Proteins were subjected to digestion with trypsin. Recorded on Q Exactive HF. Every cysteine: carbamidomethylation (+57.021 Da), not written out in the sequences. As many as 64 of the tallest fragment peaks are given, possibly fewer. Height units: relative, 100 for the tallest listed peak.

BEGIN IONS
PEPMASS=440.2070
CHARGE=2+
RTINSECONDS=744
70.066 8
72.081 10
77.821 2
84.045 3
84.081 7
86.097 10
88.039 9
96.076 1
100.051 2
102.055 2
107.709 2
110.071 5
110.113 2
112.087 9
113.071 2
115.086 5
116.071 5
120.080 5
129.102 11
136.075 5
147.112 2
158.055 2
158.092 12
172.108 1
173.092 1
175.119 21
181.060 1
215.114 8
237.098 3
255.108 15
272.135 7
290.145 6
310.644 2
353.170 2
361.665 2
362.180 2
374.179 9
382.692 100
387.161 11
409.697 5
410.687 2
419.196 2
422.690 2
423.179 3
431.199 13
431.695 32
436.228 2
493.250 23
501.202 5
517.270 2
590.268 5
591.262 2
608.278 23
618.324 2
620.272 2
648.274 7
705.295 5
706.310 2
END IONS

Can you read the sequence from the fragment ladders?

Given a precursor m/z of 440.2070 and a charge of 2+, the neutral mass equals 878.399 Da.

y series, reading in from the C-terminus, initial value water plus a proton (19.018):
y1 175.119: +156.101 = R
y ion 436.228: +261.109 = a gap that fits F + N (order open)
y ion 493.250: +57.022 = G
y ion 608.278: +115.028 = D
Subtracting the last y ion from MH+: 271.13 = a gap that fits D + R (order open)

The b-ion series, read from the N-terminus, with a start of 1.007 (one proton):
b2 272.135: +271.128 = a gap that fits D + R (order open)
b3 387.161: +115.026 = D
b ion 501.202: +114.041 = a mass that would fit N, or G + G
b ion 648.274: +147.072 = F
b ion 705.295: +57.021 = G
Spacing between the final b ion and MH+ minus water: 156.10 = R

b 501.202 plus y 436.228 differs from the neutral mass plus two protons by 57.02 = G

Sequence with mass gaps: [271.128 Da]DGGFGR.

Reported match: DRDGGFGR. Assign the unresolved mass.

271.128 = DR (calculated 271.128)
Total: 878.399 Da calculated, 878.399 Da from the precursor.

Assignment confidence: very high, 99%
Peak assignments: 88.039 = a1; 112.087 = Imm-R-NH3; 120.080 = Imm-F; 158.092 = y1-NH3; 175.119 = y1; 215.114 = y2-NH3; 255.108 = b2-NH3; 272.135 = b2; 362.180 = y3-NH3; 374.179 = y7-NH3++; 382.692 = y7++; 387.161 = b3; 431.199 = precursor-H2O++; 431.695 = precursor-NH3++; 436.228 = y4; 493.250 = y5; 501.202 = b5; 590.268 = y6-H2O; 608.278 = y6; 648.274 = b6; 705.295 = b7